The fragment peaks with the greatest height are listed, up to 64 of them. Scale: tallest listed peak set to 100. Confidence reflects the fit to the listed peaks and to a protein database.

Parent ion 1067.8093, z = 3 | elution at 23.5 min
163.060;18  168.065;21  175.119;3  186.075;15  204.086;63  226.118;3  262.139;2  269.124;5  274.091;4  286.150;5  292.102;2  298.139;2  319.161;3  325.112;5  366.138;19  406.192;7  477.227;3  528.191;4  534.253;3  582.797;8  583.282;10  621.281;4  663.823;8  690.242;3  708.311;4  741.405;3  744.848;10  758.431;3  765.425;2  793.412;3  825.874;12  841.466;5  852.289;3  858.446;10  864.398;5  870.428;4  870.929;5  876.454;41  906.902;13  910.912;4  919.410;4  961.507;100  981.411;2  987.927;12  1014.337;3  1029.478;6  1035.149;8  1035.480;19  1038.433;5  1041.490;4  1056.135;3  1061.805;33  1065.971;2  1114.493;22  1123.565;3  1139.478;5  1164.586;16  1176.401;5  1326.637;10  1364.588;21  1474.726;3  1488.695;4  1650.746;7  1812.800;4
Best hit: ERPAEPLT(+79.97)PPPSYGHQPQTGSGESSGASGDK
Estimated confidence: 0.98
Mass error: +0.4 ppm | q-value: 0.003 | Measured neutral mass: 3200.406 Da | Residues the ladder does not order: E1-R2, P3-E5, P6-L7, P10-Q16, P17-Q18, S21-E23, D30-K31
Matched peaks:
262.139: y(2)+
319.161: y(3)+
406.192: y(4)+
477.227: y(5)+
534.253: y(6)+
621.281: y(7)+
708.311: y(8)+
981.411: y(11)+
1038.433: y(12)+
1139.478: y(13)+
1364.588: y(15)+
1065.971: y(22)++
1114.493: y(23)++
286.150: b(2)+
583.282: b(5)+
793.412: b(7)+
919.410: b(16)++
269.124: b(2)-NH3+
876.454: b(8)-H3PO4+
1474.726: b(14)-H3PO4+
870.428: b(16)-H3PO4++
910.912: b(16)-NH3++
765.425: a(7)+
1035.149: precursor-H3PO4+++
1061.805: precursor-H2O+++
298.139: PAE internal
870.929: b(16)-H3PO4++ isotope
1035.480: precursor-H3PO4+++ isotope

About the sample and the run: Cleaved with trypsin. These are HCD spectra.